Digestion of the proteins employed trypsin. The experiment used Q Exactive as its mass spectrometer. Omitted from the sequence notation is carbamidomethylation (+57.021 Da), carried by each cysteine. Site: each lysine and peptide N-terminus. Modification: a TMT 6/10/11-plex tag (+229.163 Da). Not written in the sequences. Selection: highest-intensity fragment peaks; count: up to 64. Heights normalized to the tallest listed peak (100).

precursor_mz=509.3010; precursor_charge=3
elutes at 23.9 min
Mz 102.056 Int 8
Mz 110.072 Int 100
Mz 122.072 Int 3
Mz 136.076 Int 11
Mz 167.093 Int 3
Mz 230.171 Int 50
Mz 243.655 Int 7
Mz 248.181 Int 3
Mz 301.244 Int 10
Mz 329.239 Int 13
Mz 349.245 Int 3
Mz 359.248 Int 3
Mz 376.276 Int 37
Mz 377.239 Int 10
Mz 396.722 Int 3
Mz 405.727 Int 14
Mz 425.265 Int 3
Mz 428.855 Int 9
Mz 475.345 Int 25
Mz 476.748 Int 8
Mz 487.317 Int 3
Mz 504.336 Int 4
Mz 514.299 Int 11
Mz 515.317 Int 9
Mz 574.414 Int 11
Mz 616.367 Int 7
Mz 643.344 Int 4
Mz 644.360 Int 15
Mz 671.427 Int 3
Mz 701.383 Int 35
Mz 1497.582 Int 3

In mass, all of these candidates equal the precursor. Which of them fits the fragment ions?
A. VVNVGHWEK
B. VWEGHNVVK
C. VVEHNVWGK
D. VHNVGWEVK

B, i.e. VWEGHNVVK. The number of matched b and y ions is 2 for A, 8 for B, 2 for C and 3 for D.

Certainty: confident, 99%
Identified fragments: 102.056 -> E immonium, 110.072 -> H immonium, 230.171 -> cleaved tag, 301.244 -> a(1), 329.239 -> b(1), 359.248 -> y(1)-NH3, 376.276 -> y(1), 475.345 -> y(2), 476.748 -> b(6)++, 515.317 -> b(2), 574.414 -> y(3), 616.367 -> a(3), 644.360 -> b(3), 671.427 -> y(4)-NH3, 701.383 -> b(4)